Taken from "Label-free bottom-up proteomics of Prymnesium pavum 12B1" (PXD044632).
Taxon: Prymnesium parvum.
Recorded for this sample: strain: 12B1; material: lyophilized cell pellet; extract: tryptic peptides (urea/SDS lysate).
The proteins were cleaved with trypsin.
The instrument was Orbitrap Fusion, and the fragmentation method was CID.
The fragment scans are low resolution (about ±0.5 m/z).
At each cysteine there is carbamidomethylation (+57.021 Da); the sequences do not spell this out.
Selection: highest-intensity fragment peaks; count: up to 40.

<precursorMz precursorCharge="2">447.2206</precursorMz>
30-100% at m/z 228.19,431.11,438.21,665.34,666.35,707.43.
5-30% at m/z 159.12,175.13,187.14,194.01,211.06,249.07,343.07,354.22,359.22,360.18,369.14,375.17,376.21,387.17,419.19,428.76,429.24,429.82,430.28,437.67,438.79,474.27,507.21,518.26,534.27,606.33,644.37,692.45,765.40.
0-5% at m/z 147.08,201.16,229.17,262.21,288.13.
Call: SVTVMNDK (confidence 0.99)
Modifications: none; Theoretical neutral mass: 892.4324 Da; Mass error: -6.5 ppm; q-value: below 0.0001; Protein's organism: Prymnesium parvum; Order not fixed by the main ion series: S1-V2
Fragment assignments:
y1	147.08
a2	159.12
b2	187.14
y2	262.21
b3	288.13
y6++	354.22
y3-NH3 or a4	359.22
b4-H2O	369.14
y3	376.21
b4	387.17
precursor-H2O++	438.21
y4	507.21
b5	518.26
y5	606.33
y6	707.43